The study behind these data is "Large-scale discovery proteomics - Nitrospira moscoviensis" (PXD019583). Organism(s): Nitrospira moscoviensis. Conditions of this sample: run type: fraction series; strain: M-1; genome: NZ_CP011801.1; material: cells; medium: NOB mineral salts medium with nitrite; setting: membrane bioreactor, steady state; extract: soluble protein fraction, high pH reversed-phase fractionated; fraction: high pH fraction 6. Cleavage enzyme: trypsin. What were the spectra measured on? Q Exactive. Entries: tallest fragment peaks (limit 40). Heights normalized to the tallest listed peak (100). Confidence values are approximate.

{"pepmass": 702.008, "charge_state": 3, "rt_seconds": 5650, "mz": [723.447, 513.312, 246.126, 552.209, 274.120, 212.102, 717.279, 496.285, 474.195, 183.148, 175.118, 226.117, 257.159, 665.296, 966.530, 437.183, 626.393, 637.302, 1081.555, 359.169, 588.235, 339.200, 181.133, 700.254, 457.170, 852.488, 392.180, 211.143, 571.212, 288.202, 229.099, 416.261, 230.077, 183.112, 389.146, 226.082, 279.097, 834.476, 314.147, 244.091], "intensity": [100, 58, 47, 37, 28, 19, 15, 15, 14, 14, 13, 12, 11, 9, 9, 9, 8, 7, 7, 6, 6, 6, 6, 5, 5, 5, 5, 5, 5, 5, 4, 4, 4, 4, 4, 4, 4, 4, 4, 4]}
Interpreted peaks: 175.118: y1 +R; 288.202: y2 +I; 416.261: y3 +Q; 513.312: y4 +P; 257.159: y4 2+; 626.393: y5 +L; 723.447: y6 +P; 852.488: y7 +E; 966.530: y8 +N; 1081.555: y9 +D; 274.120: b2 +C(cam)L; 437.183: b3 +Y; 552.209: b4 +D; 665.296: b5 +I; 496.285: y4-NH3; 834.476: y7-H2O; 246.126: a2; 637.302: a5; 183.148: internal-IP-CO; 211.143: internal-IP; 212.102: internal-PN; 226.082: internal-NE-H2O; 226.117: internal-PQ; 230.077: internal-DN; 244.091: internal-NE; 279.097: internal-YD; 339.200: internal-LPQ; 359.169: internal-PNF; 392.180: internal-LYD; 474.195: internal-PNFD; 588.235: internal-PNFDN; 717.279: internal-PNFDNE
Shortlist:
* C(cam)LYDIPNFDNEPLPQIR, 99%
PTMs: carbamidomethylation on C1; Formula: C94H142N24O29S; Monoisotopic mass: 2103.0095 Da; Cleavages seen: 13 of 16; Observed mass: 2103.002 Da